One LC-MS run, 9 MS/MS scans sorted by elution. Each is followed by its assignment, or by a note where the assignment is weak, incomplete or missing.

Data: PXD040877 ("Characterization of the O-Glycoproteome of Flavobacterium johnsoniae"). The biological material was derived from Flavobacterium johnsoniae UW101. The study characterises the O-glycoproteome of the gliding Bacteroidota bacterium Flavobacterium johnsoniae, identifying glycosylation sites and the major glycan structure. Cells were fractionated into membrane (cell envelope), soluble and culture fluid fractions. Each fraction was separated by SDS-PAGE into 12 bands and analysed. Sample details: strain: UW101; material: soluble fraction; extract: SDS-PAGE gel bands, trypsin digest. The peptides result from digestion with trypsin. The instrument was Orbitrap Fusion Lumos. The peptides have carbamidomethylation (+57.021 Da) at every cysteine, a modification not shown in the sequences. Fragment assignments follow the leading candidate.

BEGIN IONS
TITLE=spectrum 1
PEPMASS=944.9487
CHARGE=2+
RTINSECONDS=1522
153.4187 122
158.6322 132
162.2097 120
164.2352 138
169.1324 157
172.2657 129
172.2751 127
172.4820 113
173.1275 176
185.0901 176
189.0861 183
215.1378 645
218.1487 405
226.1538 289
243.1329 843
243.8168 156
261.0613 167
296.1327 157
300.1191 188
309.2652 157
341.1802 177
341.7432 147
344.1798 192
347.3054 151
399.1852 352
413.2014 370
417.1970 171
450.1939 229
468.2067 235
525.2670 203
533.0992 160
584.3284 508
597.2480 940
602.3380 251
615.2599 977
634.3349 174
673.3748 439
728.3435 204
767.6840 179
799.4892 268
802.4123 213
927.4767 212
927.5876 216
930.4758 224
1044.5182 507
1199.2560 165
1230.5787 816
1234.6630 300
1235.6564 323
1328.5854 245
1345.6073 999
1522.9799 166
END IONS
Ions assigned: 1345.6073 (y11), 243.1329 (b2), 1230.5787 (y10), 215.1378 (a2), 584.3284 (y4-18), 1044.5182 (y8), 673.3748 (y5), 413.2014 (b4-18), 226.1538 (y2-18), 602.3380 (y4), 1328.5854 (y11-17), 930.4758 (y7), 802.4123 (y6), 344.1798 (b3), 417.1970 (int(TSID))
ID: IETSIDGENQEAW[Oxidation]RPK
Probability: 0.65
Alternatives: another sequence or form (prob. 0.35)

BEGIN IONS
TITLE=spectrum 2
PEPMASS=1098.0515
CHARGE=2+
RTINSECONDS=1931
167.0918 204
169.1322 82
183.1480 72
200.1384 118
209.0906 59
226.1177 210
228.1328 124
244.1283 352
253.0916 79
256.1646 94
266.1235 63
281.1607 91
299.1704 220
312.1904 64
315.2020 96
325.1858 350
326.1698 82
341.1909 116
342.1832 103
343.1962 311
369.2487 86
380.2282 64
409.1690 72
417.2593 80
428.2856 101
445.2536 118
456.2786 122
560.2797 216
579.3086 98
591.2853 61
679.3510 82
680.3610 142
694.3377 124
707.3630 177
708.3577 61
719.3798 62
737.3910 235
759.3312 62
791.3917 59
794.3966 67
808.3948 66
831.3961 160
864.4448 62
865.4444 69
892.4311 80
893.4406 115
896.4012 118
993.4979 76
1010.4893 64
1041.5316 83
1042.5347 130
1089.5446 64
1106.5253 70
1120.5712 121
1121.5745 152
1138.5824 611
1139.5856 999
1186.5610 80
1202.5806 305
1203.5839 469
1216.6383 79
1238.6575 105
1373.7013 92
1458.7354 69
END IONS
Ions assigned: 1139.5856 (y10-64 iso1), 1138.5824 (y10-64), 1203.5839 (y10 iso1), 244.1283 (b2), 325.1858 (b3-18), 343.1962 (b3), 1202.5806 (y10), 560.2797 (int(PPIHD)), 226.1177 (b2-18), 831.3961 (y7-64), 1042.5347 (y9-64 iso1), 694.3377 (y6-64), 456.2786 (b4), 445.2536 (int(PPIH)), 893.4406 (b8 iso1), 428.2856 (a4), 579.3086 (y5-64), 315.2020 (a3), 1041.5316 (y9-64), 326.1698 (b3-17), 892.4311 (b8), 865.4444 (a8 iso1), 864.4448 (a8)
ID: DKVISEGYVPPIHDFTM[Oxidation]TK selected as M+2
Probability: 0.60
Alternatives: another sequence or form (prob. 0.40)

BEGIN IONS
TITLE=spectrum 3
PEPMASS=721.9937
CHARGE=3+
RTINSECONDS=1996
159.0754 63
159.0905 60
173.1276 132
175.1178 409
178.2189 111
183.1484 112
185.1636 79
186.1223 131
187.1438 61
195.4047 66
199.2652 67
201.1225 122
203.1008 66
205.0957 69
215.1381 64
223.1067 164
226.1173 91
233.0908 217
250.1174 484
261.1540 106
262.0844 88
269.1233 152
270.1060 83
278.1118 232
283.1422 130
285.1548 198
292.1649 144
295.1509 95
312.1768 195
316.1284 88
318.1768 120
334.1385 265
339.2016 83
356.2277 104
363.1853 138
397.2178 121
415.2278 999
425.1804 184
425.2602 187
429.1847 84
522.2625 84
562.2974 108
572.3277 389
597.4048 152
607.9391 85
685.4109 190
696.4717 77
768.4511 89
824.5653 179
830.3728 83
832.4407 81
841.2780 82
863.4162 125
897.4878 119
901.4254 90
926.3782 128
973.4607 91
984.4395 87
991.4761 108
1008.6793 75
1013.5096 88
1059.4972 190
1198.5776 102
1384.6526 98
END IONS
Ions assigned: 250.1174 (a2), 175.1178 (y1), 572.3277 (y4), 278.1118 (b2), 312.1768 (y2), 685.4109 (y5), 1059.4972 (y8-17), 425.2602 (y3), 425.1804 (b3), 897.4878 (y7-64), 1198.5776 (y10-64), 295.1509 (y2-17), 768.4511 (y6-64), 832.4407 (y6)
ID: NYFYKN[Deamidated]ADADEM[Oxidation]LFIHR
Probability: 0.85
Alternatives: NYFYKNADADEM[Oxidation]LFIHR selected as M+1 (prob. 0.05)
Either deamidation, or the instrument picked a heavier isotope.
Precursor mass error: -6.4 ppm; Protein: Homogentisate 1,2-dioxygenase (Fjoh_0728, A5FM05); Order not shown by the fragments: N1-Y2, Y4-E11

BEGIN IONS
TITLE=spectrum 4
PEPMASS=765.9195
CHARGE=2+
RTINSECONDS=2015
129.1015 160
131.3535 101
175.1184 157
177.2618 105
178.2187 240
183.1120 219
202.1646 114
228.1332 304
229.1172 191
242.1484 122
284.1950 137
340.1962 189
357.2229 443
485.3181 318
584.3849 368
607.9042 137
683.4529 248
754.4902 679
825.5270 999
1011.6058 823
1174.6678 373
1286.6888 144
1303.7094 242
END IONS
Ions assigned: 825.5270 (y8), 1011.6058 (y9), 754.4902 (y7), 357.2229 (y3), 1174.6678 (y10), 584.3849 (y5), 485.3181 (y4), 228.1332 (b3), 683.4529 (y6), 1303.7094 (y11), 229.1172 (int(VE)), 340.1962 (y3-17), 1286.6888 (y11-17), 242.1484 (int(AAV))
ID: GAVEYWAAVVKPGR[Dimethyl]
Probability: 0.60
Alternatives: GAVEYWAAVVK[Dimethyl]PGR (prob. 0.05); another sequence or form (prob. 0.35)
Localization is not certain.

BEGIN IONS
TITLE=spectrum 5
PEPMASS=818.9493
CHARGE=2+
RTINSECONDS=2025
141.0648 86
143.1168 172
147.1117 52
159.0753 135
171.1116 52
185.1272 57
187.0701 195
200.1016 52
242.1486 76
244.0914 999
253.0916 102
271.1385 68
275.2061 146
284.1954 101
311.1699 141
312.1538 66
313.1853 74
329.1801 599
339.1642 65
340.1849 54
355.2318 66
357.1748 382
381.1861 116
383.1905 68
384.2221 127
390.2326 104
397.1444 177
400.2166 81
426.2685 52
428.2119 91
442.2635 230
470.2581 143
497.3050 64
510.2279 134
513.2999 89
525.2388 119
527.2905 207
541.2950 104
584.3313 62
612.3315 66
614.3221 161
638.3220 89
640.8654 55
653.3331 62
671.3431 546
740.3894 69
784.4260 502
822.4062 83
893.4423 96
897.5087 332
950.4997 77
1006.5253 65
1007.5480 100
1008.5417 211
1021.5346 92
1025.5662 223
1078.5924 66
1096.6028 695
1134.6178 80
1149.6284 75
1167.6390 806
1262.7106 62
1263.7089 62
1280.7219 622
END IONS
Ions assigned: 244.0914 (b3), 1167.6390 (y11), 1096.6028 (y10), 1280.7219 (y12), 329.1801 (a4), 671.3431 (y6), 784.4260 (y7), 357.1748 (b4), 897.5087 (y8), 442.2635 (a5), 1025.5662 (y9), 1008.5417 (y9-17), 527.2905 (y4), 187.0701 (b2), 397.1444 (int(GSHD)), 143.1168 (int(GI-28)), 614.3221 (y5), 275.2061 (y2), 470.2581 (b5), 159.0753 (a2), 384.2221 (int(LAAQ)), 381.1861 (int(HDK)), 541.2950 (b6), 390.2326 (y3), 253.0916 (int(HD)), 284.1954 (int(GIL)), 1007.5480 (y9-18), 513.2999 (a6), 242.1486 (int(QI)), 1149.6284 (y11-18), 313.1853 (int(AQI)), 740.3894 (b8), 271.1385 (int(AAQ)), 612.3315 (b7), 1078.5924 (y10-18), 355.2318 (int(QII)), 339.1642 (b4-18), 653.3331 (y6-18), 1263.7089 (y12-17), 1262.7106 (y12-18), 185.1272 (int(LA)), 640.8654 (y12(2+)), 147.1117 (y1), 171.1116 (int(GI)), 200.1016 (int(AQ)), 426.2685 (int(AQII))
ID: N[Deamidated]AGILAAQIIGSHDKK
Probability: 0.98
Precursor mass error: -6.3 ppm; Protein: N5-carboxyaminoimidazole ribonucleotide mutase (purE, A5FMW3); Order not shown by the fragments: N1-A2

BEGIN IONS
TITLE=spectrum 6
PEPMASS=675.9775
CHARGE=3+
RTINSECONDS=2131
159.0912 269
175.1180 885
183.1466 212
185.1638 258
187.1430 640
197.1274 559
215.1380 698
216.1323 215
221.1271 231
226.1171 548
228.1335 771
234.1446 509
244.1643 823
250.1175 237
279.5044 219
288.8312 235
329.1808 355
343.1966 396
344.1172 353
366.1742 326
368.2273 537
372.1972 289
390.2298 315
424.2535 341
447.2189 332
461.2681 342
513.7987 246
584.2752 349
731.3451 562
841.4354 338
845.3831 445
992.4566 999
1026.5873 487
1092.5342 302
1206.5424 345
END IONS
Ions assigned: 992.4566 (y7), 175.1180 (y1), 215.1380 (b2), 187.1430 (a2), 731.3451 (y5), 197.1274 (b2-18), 845.3831 (y6), 344.1172 (int(NND)), 584.2752 (y4), 1206.5424 (y9), 447.2189 (y3), 366.1742 (y5(2+))
ID: LTETFNNDVFNFHE[Methyl]ER
Probability: 0.45
Alternatives: LTETFNNDVFNFHEE[Methyl]R (prob. 0.45)
Localization is not certain.
Protein: NADH-quinone oxidoreductase subunit C (nuoC, A5FKI8)

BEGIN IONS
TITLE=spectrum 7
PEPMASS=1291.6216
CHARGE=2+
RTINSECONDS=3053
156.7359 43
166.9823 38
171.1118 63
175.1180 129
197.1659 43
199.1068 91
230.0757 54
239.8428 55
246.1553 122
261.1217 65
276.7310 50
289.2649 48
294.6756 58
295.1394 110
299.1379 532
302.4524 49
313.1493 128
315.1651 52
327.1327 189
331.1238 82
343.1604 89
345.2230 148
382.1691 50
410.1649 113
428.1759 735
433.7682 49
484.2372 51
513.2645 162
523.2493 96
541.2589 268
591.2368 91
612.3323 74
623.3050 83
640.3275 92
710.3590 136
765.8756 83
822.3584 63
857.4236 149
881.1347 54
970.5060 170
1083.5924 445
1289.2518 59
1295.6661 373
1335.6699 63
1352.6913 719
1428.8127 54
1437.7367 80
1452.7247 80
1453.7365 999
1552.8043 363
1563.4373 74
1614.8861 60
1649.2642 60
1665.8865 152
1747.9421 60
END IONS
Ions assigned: 1453.7365 (y12), 428.1759 (int(PTND)), 1352.6913 (y11), 299.1379 (a2), 1083.5924 (y8), 1295.6661 (y10), 1552.8043 (y13), 541.2589 (int(PTNDL)), 327.1327 (b2), 970.5060 (y7), 1665.8865 (y14), 857.4236 (y6), 345.2230 (y3), 710.3590 (y5), 175.1180 (y1), 313.1493 (int(PTN)), 246.1553 (y2), 295.1394 (int(PTN-18)), 640.3275 (int(PTNDLV)), 199.1068 (int(PT)), 343.1604 (int(NDL)), 331.1238 (int(TND)), 261.1217 (int(YP)), 1335.6699 (y11-17), 171.1118 (int(VA)), 230.0757 (int(ND))
ID: YYYPTNDLVTGPDILFFW[Dioxidation]VAR
Probability: 0.90
Precursor mass error: -9.4 ppm; Protein: Valine--tRNA ligase (valS, A5FHM0); Order not shown by the fragments: Y3-D7, P12-D13, F17-W18

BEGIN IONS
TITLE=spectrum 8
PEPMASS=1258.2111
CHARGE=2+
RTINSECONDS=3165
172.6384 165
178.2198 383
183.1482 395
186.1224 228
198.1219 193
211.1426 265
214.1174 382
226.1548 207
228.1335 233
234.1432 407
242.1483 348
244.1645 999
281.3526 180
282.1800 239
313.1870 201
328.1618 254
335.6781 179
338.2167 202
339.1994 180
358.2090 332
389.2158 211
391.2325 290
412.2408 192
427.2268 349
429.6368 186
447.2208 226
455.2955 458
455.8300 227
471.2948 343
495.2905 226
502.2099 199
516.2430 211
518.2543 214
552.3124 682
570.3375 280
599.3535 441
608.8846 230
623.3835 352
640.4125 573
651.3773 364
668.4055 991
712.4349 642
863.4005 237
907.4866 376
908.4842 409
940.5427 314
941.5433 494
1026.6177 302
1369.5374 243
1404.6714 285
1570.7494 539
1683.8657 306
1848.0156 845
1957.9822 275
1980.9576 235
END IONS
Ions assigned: 244.1645 (y2), 668.4055 (b6), 552.3124 (b5-17), 712.4349 (int(PLFLQI)), 640.4125 (a6), 455.2955 (b4), 599.3535 (int(PLFLQ)), 908.4842 (y8 iso1), 907.4866 (y8), 651.3773 (b6-17), 427.2268 (int(NVNV)), 471.2948 (int(PLFL)), 358.2090 (int(PLF)), 391.2325 (y3), 328.1618 (int(NVN)), 389.2158 (int(FLQ)), 226.1548 (y2-18), 338.2167 (b3-18), 313.1870 (int(VNV)), 339.1994 (b3-17)
ID: KLNVNVPLFLQILDSTIQSFPK selected as M+1
Probability: 0.35
Alternatives: KLNVNVPLFLQ[Deamidated]ILDSTIQSFPK (prob. 0.20); another sequence or form (prob. 0.45)
Either deamidation, or the instrument picked a heavier isotope.

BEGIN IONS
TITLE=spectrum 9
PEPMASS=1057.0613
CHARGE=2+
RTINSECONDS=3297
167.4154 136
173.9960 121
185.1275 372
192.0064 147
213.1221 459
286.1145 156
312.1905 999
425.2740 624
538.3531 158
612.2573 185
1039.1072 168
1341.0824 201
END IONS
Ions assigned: 312.1905 (b3), 425.2740 (b4), 213.1221 (b2), 185.1275 (a2), 538.3531 (b5)
ID: [Delta:H(2)C(2)]-SVVIIEDIVDTGNTIEELK
Probability: 0.40
Alternatives: another sequence or form (prob. 0.60)